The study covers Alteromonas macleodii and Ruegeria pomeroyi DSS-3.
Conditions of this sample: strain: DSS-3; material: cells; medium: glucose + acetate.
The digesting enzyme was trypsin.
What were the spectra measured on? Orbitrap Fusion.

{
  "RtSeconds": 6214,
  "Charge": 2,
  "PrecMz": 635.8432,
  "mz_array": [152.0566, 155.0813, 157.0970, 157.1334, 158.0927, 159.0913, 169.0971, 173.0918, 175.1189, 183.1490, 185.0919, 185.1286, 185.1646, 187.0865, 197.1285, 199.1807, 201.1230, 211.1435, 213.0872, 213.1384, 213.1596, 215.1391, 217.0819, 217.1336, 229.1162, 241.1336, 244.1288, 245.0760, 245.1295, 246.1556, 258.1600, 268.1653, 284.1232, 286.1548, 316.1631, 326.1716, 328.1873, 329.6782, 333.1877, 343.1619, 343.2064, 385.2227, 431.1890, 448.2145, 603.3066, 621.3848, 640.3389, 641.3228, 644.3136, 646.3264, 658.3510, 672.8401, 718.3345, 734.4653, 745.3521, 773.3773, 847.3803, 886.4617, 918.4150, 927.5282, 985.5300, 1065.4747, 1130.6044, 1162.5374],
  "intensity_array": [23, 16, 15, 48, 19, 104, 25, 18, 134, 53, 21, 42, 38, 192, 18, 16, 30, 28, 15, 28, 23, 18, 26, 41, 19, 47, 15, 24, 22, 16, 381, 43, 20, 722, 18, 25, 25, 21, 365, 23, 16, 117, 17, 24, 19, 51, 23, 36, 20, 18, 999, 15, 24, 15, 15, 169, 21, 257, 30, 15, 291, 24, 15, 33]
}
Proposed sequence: VWVLDPIDGTR (0.99)
Modifications: none
Chemical formula: C58H91N15O17
Monoisotopic mass: 1269.6717 Da
Precursor mass error: +0.1 ppm
Intensity explained: 79%
From protein: Histidinol-phosphatase (SPO2958, Q5LP90)
Observed mass: 1269.672 Da
Residues the ladder does not order: V1-W2, P6-I7, G9-T10
Annotated peaks:
* 175.1189 = y1
* 333.1877 = y3
* 448.2145 = y4
* 658.3510 = y6
* 329.6782 = y6++
* 773.3773 = y7
* 886.4617 = y8
* 985.5300 = y9
* 286.1548 = b2
* 385.2227 = b3
* 158.0927 = y1-NH3
* 316.1631 = y3-NH3
* 431.1890 = y4-NH3
* 640.3389 = y6-H2O
* 641.3228 = y6-NH3
* 258.1600 = a2
* 183.1490 = internal PI-CO
* 185.0919 = internal DP-CO
* 185.1646 = internal VL-CO
* 201.1230 = internal LD-CO
* 211.1435 = internal PI
* 213.0872 = internal DP
* 213.1596 = internal VL
* 229.1162 = internal LD
* 326.1716 = internal LDP
* 328.1873 = internal VLD
* 159.0913 = imm(W)